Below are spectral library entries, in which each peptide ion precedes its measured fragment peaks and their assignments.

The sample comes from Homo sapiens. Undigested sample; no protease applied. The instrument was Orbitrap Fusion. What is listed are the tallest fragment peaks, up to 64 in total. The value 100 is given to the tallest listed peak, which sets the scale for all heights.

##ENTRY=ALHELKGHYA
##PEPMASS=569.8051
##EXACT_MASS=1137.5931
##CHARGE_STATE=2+
# mz, Relative, Annotation
86.0966, 1, imm(L/I)
110.0713, 7, imm(H)
120.0811, 2, 
129.1024, 1, 
136.0761, 2, imm(Y)
157.1336, 1, a2
173.4876, 1, 
239.1142, 1, 
253.1181, 1, y2
267.1093, 1, 
304.1769, 1, b3-H2O
322.1885, 2, b3
351.6887, 1, 
358.1506, 1, internal-GHY
419.2228, 1, 
451.2314, 1, b4
511.2827, 1, 
525.2823, 2, b9++
565.3108, 1, 
688.3787, 1, y6
817.4198, 3, y7
865.4313, 3, 
954.4803, 10, y8
1138.6033, 100, prec
$$$$
Chance of being right: 99%

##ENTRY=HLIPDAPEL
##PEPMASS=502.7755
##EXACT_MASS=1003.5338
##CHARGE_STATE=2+
# mz, Relative, Annotation
84.0807, 1, 
86.0966, 5, imm(L/I)
87.0439, 9, 
89.0595, 100, 
107.0703, 1, 
110.0713, 2, imm(H)
117.0909, 1, 
131.0704, 4, 
132.1018, 4, y1
133.0862, 90, 
155.0818, 1, 
173.4800, 1, 
175.0967, 3, 
177.1123, 37, 
199.1079, 2, 
221.1387, 8, 
223.1555, 3, a2
227.1032, 5, 
239.1494, 2, 
251.1507, 6, b2
265.1651, 3, 
283.1756, 6, 
286.1767, 10, 
299.0624, 1, 
309.1916, 4, 
327.2022, 4, 
340.1868, 1, y3-H2O
346.2245, 8, b3-H2O
353.2177, 4, 
358.1980, 9, y3
364.2352, 7, b3
371.2283, 3, 
397.2442, 3, 
415.2549, 6, 
437.7312, 1, 
441.2704, 1, 
459.2804, 9, 
485.2968, 2, 
534.2684, 3, 
576.3157, 3, b5
619.3518, 3, 
641.3142, 2, y6
647.3522, 27, b6
718.4143, 10, 
744.4047, 4, b7
787.4824, 4, 
873.4471, 14, b8
986.5332, 2, 
$$$$
Chance of being right: 99%

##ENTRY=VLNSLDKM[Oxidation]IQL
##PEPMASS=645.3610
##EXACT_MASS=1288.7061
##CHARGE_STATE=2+
# mz, Relative, Annotation
101.0707, 1, imm(Q)
110.0714, 2, 
120.0807, 8, 
129.1021, 2, 
136.0757, 2, 
143.1179, 1, 
173.1285, 2, 
173.4861, 2, 
177.0870, 3, 
177.1022, 4, 
185.1652, 8, a2
187.1441, 2, 
201.1232, 1, 
202.0821, 1, 
205.0973, 1, 
213.1601, 5, b2
215.1387, 1, 
226.1194, 2, 
228.1341, 1, 
229.1185, 1, 
242.1502, 4, y2-H2O
243.1343, 4, y2-NH3
244.1296, 1, 
251.1509, 2, 
260.1610, 4, y2
399.2434, 2, 
400.6818, 1, 
449.2095, 1, 
484.2973, 2, 
522.7438, 2, 
529.8003, 2, 
543.7454, 2, 
565.8149, 1, 
580.2414, 1, 
587.2654, 3, 
588.3023, 2, 
615.9702, 2, 
636.3572, 2, prec-H2O++
639.6526, 2, 
639.9836, 2, 
642.3468, 1, b6
669.4048, 2, 
703.3046, 6, 
763.4011, 2, y6
784.4644, 1, 
800.3584, 2, 
818.4095, 3, 
824.3913, 8, 
873.4902, 2, 
917.4783, 4, b8
939.4183, 3, 
963.5181, 2, y8
966.5577, 1, b9-CH4SO
1030.5620, 11, b9
1044.4734, 3, 
1060.5481, 2, 
1077.5640, 5, y9
1086.4930, 2, 
1158.6219, 23, b10
1227.4963, 1, 
1272.5524, 4, 
1272.6886, 4, 
1289.7156, 100, prec
1758.8694, 6, 
$$$$
Chance of being right: 99%